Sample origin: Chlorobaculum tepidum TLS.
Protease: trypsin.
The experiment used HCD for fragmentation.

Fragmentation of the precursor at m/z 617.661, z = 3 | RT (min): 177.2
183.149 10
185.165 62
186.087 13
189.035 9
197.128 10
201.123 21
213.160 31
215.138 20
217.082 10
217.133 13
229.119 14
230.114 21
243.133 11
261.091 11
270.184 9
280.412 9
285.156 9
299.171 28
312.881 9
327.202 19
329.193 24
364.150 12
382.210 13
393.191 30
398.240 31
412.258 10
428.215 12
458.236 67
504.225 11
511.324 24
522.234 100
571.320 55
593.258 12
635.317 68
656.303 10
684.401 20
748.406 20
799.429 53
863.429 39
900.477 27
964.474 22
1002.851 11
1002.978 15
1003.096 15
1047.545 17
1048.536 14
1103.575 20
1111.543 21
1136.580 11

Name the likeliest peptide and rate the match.
LVNALTQFTDLIEAM[Oxidation]R
Confidence: 99%

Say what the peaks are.
522.234,y4
635.317,y5
458.236,y4-CH4SO
185.165,a2
571.320,y5-CH4SO
799.429,y7-CH4SO
863.429,y7
398.240,b4
213.160,b2
393.191,y3
299.171,int(NAL)
900.477,y8-CH4SO
329.193,y3-CH4SO
511.324,b5
964.474,y8
201.123,int(DL-CO)
1111.543,y9
230.114,int(TQ)
215.138,int(LT)
748.406,y6
684.401,y6-CH4SO
1103.575,b10
327.202,b3
1047.545,y9-CH4SO
229.119,int(DL)
186.087,int(NA)
364.150,int(FTD)
504.225,y4-H2O
243.133,int(IE)
197.128,int(LT-H2O)
217.082,int(TD)
285.156,int(VNA)